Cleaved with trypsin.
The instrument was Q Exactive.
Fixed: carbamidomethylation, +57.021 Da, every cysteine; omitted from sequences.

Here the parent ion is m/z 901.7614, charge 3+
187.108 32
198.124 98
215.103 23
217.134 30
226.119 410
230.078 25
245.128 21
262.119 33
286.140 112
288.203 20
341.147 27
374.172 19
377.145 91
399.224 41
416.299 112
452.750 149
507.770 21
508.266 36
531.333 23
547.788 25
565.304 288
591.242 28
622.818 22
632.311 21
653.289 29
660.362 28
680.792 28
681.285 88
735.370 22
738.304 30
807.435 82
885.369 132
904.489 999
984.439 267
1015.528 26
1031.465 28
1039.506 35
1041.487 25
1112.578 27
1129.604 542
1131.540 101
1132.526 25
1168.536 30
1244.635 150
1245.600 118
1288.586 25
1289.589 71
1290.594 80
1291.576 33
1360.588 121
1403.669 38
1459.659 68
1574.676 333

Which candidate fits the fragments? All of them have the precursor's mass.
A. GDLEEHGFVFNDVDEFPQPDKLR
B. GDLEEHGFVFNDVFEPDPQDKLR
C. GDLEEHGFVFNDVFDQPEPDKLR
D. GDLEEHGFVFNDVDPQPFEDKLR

The answer is GDLEEHGFVFNDVDPQPFEDKLR, option D.

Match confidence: confident
Peak assignments: 187.108 -> int(DV-CO), 198.124 -> int(PQ-CO), 215.103 -> int(DV), 217.134 -> int(PF-CO), 226.119 -> int(PQ), 230.078 -> int(ND), 245.128 -> int(PF), 262.119 -> int(FN), 286.140 -> b3, 288.203 -> y2, 341.147 -> b6++, 374.172 -> int(PFE), 377.145 -> int(FND), 416.299 -> y3, 452.750 -> y7++, 507.770 -> y8-H2O++, 508.266 -> y8-NH3++, 531.333 -> y4, 565.304 -> y9++, 622.818 -> y10++, 653.289 -> a6, 660.362 -> y5, 680.792 -> b12++, 681.285 -> b6, 738.304 -> b7, 807.435 -> y6, 885.369 -> b8, 904.489 -> y7, 984.439 -> b9, 1015.528 -> y8-NH3, 1112.578 -> y9-NH3, 1129.604 -> y9, 1244.635 -> y10, 1360.588 -> b12, 1459.659 -> b13, 1574.676 -> b14